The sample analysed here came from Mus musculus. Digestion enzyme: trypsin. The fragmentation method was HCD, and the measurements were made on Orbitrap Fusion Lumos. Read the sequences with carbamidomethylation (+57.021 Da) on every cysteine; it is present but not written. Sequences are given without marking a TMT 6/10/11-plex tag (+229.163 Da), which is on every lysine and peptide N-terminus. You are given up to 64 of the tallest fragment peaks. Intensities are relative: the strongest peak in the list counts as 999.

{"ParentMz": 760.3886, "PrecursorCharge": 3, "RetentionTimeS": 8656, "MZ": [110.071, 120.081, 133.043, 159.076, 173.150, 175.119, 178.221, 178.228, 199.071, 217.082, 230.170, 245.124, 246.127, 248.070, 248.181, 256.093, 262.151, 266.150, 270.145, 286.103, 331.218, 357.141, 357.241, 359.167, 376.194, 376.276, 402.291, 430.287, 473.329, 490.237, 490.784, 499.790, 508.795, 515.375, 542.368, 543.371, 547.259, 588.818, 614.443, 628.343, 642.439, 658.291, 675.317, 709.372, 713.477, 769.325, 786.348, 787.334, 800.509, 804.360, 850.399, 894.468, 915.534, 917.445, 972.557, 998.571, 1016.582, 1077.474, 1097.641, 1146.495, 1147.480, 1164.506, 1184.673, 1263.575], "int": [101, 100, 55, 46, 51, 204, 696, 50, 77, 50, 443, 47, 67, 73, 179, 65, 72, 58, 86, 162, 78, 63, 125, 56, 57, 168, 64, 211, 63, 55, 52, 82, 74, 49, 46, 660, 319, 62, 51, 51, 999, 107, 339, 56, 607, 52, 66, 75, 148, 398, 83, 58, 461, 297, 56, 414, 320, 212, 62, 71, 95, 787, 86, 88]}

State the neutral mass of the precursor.
2278.144 Da, where the mass equals 3 times (m/z − 1.00728).

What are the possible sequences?
TVLVASDTVSCLEQGNNSR
Assignment confidence: 99%

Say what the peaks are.
y1 +R at 175.119; y2 +S at 262.151; y3 +N at 376.194; y4 +N at 490.237; y5 +G at 547.259; y6 +Q at 675.317; y7 +E at 804.360; y8 +L at 917.445; y9 +C at 1077.474; y10 +S at 1164.506; y11 +V at 1263.575; b1 +T at 331.218; b2 +V at 430.287; b3 +L at 543.371; b4 +V at 642.439; b5 +A at 713.477; b6 +S at 800.509; b7 +D at 915.534; b8 +T at 1016.582; y2-NH3 at 245.124; y3-NH3 at 359.167; y6-NH3 at 658.291; y7-H2O at 786.348; y7-NH3 at 787.334; y10-H2O at 1146.495; y10-NH3 at 1147.480; b8-H2O at 998.571; b9-H2O at 1097.641; b10-H2O at 1184.673; a2 at 402.291; a3 at 515.375; a4 at 614.443; int AS at 159.076; int DT-H2O at 199.071; int DT at 217.082; int SC at 248.070; immonium C(cam) at 133.043; intact tag at 230.170

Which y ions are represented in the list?
y1, y2, y3, y4, y5, y6, y7, y8, y9, y10 and y11.